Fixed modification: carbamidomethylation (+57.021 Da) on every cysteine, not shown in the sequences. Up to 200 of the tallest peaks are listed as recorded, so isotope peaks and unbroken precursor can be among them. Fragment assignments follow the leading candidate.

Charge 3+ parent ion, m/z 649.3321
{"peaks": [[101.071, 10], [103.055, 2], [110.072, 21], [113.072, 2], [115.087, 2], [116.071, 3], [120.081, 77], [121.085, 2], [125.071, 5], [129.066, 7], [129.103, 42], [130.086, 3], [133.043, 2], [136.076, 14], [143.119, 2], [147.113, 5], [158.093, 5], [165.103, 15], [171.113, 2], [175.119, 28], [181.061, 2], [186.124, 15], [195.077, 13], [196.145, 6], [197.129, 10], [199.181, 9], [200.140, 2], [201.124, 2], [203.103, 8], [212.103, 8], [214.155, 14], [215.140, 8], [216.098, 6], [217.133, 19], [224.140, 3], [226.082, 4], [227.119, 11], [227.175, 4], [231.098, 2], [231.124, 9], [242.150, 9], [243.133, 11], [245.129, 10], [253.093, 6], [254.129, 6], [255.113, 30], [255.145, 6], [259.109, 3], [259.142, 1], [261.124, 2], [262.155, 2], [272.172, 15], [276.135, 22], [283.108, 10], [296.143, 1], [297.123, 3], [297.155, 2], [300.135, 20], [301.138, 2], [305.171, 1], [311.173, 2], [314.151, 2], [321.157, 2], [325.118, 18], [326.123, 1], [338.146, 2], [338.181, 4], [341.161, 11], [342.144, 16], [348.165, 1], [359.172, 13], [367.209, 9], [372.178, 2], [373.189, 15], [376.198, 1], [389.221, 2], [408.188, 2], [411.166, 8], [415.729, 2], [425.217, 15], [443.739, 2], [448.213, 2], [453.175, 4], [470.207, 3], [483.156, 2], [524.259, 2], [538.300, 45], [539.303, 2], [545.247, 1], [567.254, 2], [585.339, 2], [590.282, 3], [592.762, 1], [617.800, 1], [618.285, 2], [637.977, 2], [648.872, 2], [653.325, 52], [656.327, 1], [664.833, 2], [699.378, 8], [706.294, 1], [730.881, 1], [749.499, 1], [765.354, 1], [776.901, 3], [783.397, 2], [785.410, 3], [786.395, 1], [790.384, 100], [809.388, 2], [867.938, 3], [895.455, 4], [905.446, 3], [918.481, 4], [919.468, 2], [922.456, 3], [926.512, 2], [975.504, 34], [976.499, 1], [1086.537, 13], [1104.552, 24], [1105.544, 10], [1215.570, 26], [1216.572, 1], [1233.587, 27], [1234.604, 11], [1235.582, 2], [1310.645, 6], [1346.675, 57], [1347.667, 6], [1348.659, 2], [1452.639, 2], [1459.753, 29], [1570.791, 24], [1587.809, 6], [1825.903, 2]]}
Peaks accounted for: 175.119 -> y1 +R, 338.181 -> y2 +Y, 425.217 -> y3 +S, 538.300 -> y4 +I, 653.325 -> y5 +D, 790.384 -> y6 +H, 918.481 -> y7 +K, 975.504 -> y8 +G, 1104.552 -> y9 +E, 1233.587 -> y10 +E, 1346.675 -> y11 +L, 1459.753 -> y12 +I, 1587.809 -> y13 +Q, 867.938 -> y14++ +F, 212.103 -> b2 +NP, 359.172 -> b3 +F, 158.093 -> y1-NH3, 321.157 -> y2-NH3, 408.188 -> y3-NH3, 1086.537 -> y9-H2O, 1215.570 -> y10-H2O, 664.833 -> y11-H2O++, 1570.791 -> y13-NH3, 785.410 -> y13-H2O++, 195.077 -> b2-NH3, 341.161 -> b3-H2O, 342.144 -> b3-NH3, 470.207 -> b4-NH3, 186.124 -> internal-GK, 199.181 -> internal-IL-CO, 201.124 -> internal-IS, 214.155 -> internal-QI-CO, 215.140 -> internal-LE-CO, 217.133 -> internal-PF-CO, 227.175 -> internal-IL, 242.150 -> internal-QI, 243.133 -> internal-LE, 245.129 -> internal-PF, 253.093 -> internal-HD, 276.135 -> internal-FQ, 372.178 -> internal-LEE, 373.189 -> internal-PFQ, 389.221 -> internal-FQI, 101.071 -> Q immonium, 110.072 -> H immonium, 120.081 -> F immonium, 136.076 -> Y immonium, 121.085 -> F immonium isotope, 539.303 -> y4 isotope, 976.499 -> y8 isotope, 1216.572 -> y10-H2O isotope, 1347.667 -> y11 isotope, 1348.659 -> y11 2nd isotope
Peptide call: NPFQILEEGKHDISYR
ID confidence: 99%
Other possibilities: n/a
Precursor error: +2.6 ppm
Intensity explained: 68%
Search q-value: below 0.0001
Residues the ladder does not order: N1-P2

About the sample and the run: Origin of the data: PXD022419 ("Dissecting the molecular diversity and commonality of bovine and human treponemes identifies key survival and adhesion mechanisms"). Experimental condition: material: cell pellet. For digestion, trypsin was used. Run on Q Exactive.